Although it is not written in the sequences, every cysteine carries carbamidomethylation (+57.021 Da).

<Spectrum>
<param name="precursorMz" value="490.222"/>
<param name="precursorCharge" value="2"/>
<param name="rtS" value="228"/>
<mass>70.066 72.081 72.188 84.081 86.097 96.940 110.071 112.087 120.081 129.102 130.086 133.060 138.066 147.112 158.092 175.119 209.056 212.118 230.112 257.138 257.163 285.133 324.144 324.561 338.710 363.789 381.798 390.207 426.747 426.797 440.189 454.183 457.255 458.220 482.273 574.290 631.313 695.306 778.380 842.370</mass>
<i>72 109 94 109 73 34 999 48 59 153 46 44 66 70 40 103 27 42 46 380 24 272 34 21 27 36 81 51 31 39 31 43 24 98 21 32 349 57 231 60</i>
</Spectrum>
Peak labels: y1 +R at 175.119, y4 +AGS at 390.207, y7 +GM(ox)T at 695.306, y8 +F at 842.370, b2 +HF at 285.133, y1-NH3 at 158.092, y6-CH4SO at 574.290, y7-CH4SO at 631.313, y8-CH4SO at 778.380, b3-H2O at 324.144, a2 at 257.138, precursor-CH4SO++ at 458.220, internal TAG at 230.112, imm(H) at 110.071, imm(R-NH3) at 112.087, imm(F) at 120.081
Candidate sequences:
  HFGM(ox)TAGSR (99%)
Modified residues: oxidation on M4
Chemical formula: C40H62N14O13S
Calculated mass: 978.4341 Da
Cleavages seen: 4 of 8
From protein: IPT/TIG domain-containing protein (NITMOv2_2480, A0A0K2GD69)
Protein positions: 130-138
Neutral mass: 978.429 Da
Residues whose order the peaks leave open: G3-T5, A6-S8

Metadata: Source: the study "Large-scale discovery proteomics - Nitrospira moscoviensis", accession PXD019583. Sample species: Nitrospira moscoviensis. Sample details: run type: fraction series; strain: M-1; genome: NZ_CP011801.1; material: cells; medium: NOB mineral salts medium with nitrite; setting: membrane bioreactor, steady state; extract: soluble protein fraction, high pH reversed-phase fractionated; fraction: high pH fraction 3. Proteins were cut into peptides with trypsin. Acquired on Q Exactive.